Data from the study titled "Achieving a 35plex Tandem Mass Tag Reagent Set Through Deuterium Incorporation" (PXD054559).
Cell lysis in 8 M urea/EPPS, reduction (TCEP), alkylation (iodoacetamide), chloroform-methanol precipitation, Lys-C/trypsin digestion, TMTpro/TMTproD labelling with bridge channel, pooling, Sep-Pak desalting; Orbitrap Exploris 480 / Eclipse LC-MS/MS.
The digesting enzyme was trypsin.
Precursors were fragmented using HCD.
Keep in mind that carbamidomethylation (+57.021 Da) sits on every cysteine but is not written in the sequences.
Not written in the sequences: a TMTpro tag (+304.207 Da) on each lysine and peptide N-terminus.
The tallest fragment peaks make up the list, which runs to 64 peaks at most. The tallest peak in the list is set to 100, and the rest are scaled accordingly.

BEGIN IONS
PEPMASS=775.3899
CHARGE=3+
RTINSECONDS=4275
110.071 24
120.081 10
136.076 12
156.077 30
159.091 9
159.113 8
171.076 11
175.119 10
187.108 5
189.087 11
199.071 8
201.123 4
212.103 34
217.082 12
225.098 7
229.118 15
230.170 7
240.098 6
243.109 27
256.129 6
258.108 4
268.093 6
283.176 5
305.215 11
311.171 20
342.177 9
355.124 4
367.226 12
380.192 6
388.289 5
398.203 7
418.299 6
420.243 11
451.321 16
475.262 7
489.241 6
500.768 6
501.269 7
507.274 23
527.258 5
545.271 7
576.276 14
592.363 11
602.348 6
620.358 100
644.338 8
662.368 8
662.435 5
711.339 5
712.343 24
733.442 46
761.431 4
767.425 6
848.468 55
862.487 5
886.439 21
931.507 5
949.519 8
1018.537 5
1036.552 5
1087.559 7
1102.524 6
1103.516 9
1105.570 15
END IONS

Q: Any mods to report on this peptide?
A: Nope.

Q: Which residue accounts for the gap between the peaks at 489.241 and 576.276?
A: The residue mass of serine (S) is 87.032, which matches the gap of 87.035.

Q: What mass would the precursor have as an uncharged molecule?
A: A neutral mass of 2323.148 Da follows from (m/z − 1.00728) × 3.

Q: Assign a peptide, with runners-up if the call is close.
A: DSLLDTSSVSEPNVSFVSH (near certain)

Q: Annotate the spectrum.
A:
m/z 110.071: immonium H
m/z 120.081: immonium F
m/z 156.077: y1
m/z 159.113: SV-CO internal
m/z 171.076: TS-H2O internal
m/z 187.108: SV internal
m/z 189.087: TS internal
m/z 199.071: DT-H2O internal
m/z 201.123: SL internal
m/z 212.103: PN internal
m/z 217.082: DT internal
m/z 225.098: y2-H2O
m/z 229.118: LD internal
m/z 243.109: y2
m/z 305.215: intact tag
m/z 311.171: PNV internal
m/z 342.177: y3
m/z 398.203: PNVS internal
m/z 420.243: b1
m/z 489.241: y4
m/z 507.274: b2
m/z 545.271: PNVSF internal
m/z 576.276: y5
m/z 592.363: a3
m/z 602.348: b3-H2O
m/z 620.358: b3
m/z 644.338: PNVSFV internal
m/z 733.442: b4
m/z 848.468: b5
m/z 886.439: y8
m/z 931.507: b6-H2O
m/z 949.519: b6
m/z 1018.537: b7-H2O
m/z 1036.552: b7
m/z 1102.524: y10
m/z 1105.570: b8-H2O

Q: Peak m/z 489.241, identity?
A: Assignment for m/z 489.241: y4, i.e. the last 4 residues (FVSH), charge 1+.